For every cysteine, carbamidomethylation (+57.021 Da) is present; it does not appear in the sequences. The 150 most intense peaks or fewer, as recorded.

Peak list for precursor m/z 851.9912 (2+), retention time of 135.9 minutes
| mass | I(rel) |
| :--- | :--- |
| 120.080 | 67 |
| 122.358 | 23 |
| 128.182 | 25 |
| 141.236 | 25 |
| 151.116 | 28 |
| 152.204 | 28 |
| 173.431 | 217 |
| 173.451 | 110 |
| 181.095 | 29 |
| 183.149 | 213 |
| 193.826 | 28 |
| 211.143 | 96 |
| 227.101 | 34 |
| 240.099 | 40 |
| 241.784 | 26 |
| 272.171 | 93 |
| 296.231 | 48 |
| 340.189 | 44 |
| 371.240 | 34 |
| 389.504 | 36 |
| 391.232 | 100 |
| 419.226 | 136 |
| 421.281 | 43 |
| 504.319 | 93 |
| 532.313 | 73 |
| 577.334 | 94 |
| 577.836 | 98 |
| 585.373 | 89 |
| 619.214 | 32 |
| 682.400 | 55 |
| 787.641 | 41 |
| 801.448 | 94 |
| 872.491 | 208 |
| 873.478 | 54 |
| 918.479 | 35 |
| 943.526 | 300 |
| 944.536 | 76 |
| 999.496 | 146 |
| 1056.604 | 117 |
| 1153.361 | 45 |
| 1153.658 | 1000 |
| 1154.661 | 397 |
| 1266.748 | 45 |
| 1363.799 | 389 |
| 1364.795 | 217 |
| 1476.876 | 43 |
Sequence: EPLPLPLAASETLVPR
Certainty: 0.99
Could also be: -
PTMs: none
Formula: C78H131N19O23
Precursor mass error: +0.8 ppm
Intensity explained: 76%
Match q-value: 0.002
Source protein: Pericentriolar material 1 protein (Pcm1, Q9R0L6)
Observed mass: 1701.968 Da
Residues the ladder does not order: E1-P2, S10-E11, T12-L13, P15-R16
Annotation: y2 272.171; y3 371.240; y5 585.373; y7 801.448; y8 872.491; y9 943.526; y10 1056.604; y11 1153.658; y11++ 577.334; y12 1266.748; y13 1363.799; y13++ 682.400; y14 1476.876; b2 227.101; b3 340.189; b4-H2O 419.226; b5-H2O 532.313; PL-CO internal 183.149; PL internal 211.143; PLPL internal 421.281; y11++ isotope 577.836; y9 isotope 944.536; y11 isotope 1154.661; y13 isotope 1364.795

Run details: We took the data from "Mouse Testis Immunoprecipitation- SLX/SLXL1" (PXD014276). Taxonomy: Mus musculus. Immunoprecipitation of SLX/SLXL1 from mouse testis lysate followed by mass spectrometry. Testes from wild type, Slx knockout, Slxl1 knockout and double knockout males were compared to identify interacting proteins. Testis lysate IP with SLX/SLXL1 antibody on protein A Dynabeads, on-bead trypsin digestion, C18 desalting, nano LC (C18 50 cm, 180 min gradient), Orbitrap Fusion, data-dependent CID. Sample details: material: testis lysate; treatment: SLX/SLXL1 antibody immunoprecipitation. Enzyme used for proteolysis: trypsin. Fragmentation technique: HCD.